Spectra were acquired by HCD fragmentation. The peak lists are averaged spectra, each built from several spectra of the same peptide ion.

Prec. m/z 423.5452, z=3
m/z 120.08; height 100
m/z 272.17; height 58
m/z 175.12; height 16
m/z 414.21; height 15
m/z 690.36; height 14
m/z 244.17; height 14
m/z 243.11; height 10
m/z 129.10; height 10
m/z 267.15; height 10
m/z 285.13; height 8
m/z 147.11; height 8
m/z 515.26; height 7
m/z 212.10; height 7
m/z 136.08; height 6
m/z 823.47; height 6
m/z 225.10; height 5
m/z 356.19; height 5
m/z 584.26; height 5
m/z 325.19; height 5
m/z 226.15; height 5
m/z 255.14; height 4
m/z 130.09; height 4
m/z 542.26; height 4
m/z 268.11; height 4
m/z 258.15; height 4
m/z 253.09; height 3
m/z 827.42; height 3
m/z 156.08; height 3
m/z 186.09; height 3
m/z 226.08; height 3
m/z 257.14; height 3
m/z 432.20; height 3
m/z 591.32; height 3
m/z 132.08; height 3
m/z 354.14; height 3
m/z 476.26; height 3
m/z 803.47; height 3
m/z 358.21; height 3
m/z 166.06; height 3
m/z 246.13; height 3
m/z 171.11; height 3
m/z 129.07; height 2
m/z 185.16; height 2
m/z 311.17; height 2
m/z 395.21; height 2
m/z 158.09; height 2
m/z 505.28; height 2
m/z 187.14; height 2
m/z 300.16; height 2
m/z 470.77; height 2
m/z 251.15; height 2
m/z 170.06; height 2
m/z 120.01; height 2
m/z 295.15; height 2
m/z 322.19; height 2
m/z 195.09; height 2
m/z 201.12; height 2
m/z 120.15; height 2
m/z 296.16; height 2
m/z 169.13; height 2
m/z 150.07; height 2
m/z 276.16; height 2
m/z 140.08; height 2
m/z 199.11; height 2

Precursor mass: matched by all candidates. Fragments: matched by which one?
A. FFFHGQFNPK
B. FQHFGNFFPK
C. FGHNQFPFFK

A, peptide FFFHGQFNPK. Match counts for b and y ions: 8 for A, 2 for B and 2 for C.

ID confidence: confident, 99%
Ions assigned:
m/z 120.08: immonium F
m/z 129.10: y1-H2O
m/z 130.09: y1-NH3
m/z 147.11: y1
m/z 158.09: internal GQ-CO
m/z 186.09: internal GQ
m/z 195.09: internal HG
m/z 212.10: internal NP
m/z 226.15: y2-H2O
m/z 244.17: y2
m/z 257.14: internal FH-CO
m/z 267.15: a2
m/z 285.13: internal FH
m/z 295.15: b2
m/z 358.21: y3
m/z 414.21: y7^2
m/z 432.20: internal FFH
m/z 505.28: y4
m/z 690.36: y6
m/z 827.42: y7